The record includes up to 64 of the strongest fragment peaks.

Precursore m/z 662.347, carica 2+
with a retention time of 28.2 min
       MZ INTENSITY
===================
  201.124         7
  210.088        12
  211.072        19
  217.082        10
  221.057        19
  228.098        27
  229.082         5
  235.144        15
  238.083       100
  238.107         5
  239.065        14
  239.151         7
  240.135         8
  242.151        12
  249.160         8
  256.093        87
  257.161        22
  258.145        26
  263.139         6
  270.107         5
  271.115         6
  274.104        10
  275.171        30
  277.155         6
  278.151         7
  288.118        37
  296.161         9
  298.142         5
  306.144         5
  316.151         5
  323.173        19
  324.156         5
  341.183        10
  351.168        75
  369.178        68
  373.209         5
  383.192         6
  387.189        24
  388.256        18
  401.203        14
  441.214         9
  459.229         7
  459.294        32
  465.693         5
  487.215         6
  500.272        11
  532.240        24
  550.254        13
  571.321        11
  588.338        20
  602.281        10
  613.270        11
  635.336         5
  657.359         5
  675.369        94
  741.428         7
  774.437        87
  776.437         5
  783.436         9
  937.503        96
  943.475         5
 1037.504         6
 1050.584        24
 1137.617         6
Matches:
- (cam)-ESLYVSEAIQK (confidence 0.75)
- E(cam)SLYVSEAIQK (confidence 0.15)
These differ only in where the modification sits.
Neutral mass: 1322.679 Da
Peak identities, assuming the first: {"int(SL)": 201.124, "int(SE)": 217.082, "int(YV-CO)": 235.144, "int(IQ)": 242.151, "int(LY-CO)": 249.160, "b2-H2O": 256.093, "y2-H2O": 257.161, "y2-NH3": 258.145, "int(YV)": 263.139, "int(SEA-H2O)": 270.107, "b2": 274.104, "y2": 275.171, "int(LY)": 277.155, "int(SEA)": 288.118, "int(VSE-H2O)": 298.142, "int(VSE)": 316.151, "b3-H2O": 369.178, "b3": 387.189, "y3": 388.256, "int(SEAI)": 401.203, "y4": 459.294, "b4-H2O": 532.240, "b4": 550.254, "y5": 588.338, "y6-H2O": 657.359, "y6": 675.369, "y7": 774.437, "y8": 937.503, "y9": 1050.584, "y10": 1137.617}

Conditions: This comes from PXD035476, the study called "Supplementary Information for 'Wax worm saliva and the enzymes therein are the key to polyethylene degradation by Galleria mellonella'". Sample: Galleria mellonella. Recorded for this sample: material: saliva; time: larva; medium: beeswax. Proteolytic enzyme: trypsin. The instrument used was Q Exactive HF.